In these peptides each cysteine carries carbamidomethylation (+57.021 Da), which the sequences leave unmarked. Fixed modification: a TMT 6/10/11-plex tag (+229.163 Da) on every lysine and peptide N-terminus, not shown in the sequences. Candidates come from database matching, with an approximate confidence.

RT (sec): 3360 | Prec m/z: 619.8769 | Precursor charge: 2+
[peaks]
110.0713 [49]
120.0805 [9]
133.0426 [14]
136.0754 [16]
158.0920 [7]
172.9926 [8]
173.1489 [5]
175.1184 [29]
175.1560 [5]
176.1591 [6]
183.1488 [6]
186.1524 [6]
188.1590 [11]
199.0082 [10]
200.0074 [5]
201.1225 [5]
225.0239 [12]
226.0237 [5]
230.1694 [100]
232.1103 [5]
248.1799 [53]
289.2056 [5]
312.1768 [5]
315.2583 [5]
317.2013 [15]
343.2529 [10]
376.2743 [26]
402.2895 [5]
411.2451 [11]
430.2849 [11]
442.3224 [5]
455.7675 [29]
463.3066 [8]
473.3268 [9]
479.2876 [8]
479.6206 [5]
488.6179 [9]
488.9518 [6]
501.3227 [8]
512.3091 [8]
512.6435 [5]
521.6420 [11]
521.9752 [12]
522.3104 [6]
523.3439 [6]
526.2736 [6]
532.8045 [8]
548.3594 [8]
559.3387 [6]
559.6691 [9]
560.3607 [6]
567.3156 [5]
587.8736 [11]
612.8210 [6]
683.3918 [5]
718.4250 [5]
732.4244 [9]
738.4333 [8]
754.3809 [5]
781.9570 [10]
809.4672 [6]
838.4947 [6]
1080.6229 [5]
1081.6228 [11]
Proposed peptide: SLASQFK
Match confidence: very likely
Elemental formula: C51[13C]8H97N11[15N]2O15 | Precursor mass error: -3.5 ppm | From protein: Developmentally-regulated GTP-binding protein 2 (Drg2, Q9QXB9) | Protein positions: 325-331 | Observed mass: 1237.739 Da | Order taken from the database: S4-Q5
Peak labels:
230.1694 tag ion
376.2743 y1
317.2013 b1
430.2849 b2
120.0805 imm. F
473.3268 a3
501.3227 b3
738.4333 y4
523.3439 y2
809.4672 y5
402.2895 a2
289.2056 a1

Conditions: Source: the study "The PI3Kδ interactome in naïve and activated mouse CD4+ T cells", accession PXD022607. Organism: Mus musculus. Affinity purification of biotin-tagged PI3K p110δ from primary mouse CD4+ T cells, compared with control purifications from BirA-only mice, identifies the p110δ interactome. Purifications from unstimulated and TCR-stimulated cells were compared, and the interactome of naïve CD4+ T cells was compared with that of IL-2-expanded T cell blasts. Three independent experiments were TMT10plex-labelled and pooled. Sample conditions: material: CD4+ T cell blasts; extract: streptavidin affinity purification; mixed: p110δ-AviTag vs control pull-down, unstimulated vs TCR-stimulated. The digestion used trypsin. These are HCD spectra acquired on Q Exactive Plus.